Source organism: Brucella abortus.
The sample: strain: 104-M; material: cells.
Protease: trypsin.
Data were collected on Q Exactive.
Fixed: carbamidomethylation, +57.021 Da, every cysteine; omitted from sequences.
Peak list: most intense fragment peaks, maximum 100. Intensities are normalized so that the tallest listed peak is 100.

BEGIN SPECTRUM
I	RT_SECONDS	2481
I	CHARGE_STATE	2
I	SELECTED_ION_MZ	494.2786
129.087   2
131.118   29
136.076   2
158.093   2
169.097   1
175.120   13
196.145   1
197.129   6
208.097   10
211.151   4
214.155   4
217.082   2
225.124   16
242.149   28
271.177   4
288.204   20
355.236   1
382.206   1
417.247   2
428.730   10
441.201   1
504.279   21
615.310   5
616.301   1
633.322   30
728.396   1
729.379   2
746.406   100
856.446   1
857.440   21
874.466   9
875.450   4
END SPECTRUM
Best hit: LQLESELR - confident, 99%
Elemental formula: C42H74N12O15 | Calculated mass: 986.5397 Da | Matched intensity: 82% | Backbone bonds with an ion: 7 of 7 | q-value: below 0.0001 | Protein match: Sensory box/GGDEF domain/EAL domain protein (BruAb1_0503, Q57EP0) | Measured neutral mass: 986.543 Da | Residues whose order the peaks leave open: none
What each peak is: 158.09 -> y1-NH3; 175.12 -> y1; 214.16 -> a2; 217.08 -> int. ES; 225.12 -> b2-NH3; 242.15 -> b2; 271.18 -> y2-NH3; 288.20 -> y2; 355.24 -> b3; 417.25 -> y3; 428.73 -> y7-H2O^2+; 504.28 -> y4; 615.31 -> y5-H2O; 616.30 -> y5-NH3; 633.32 -> y5; 728.40 -> y6-H2O; 729.38 -> y6-NH3; 746.41 -> y6; 857.44 -> y7-NH3; 874.47 -> y7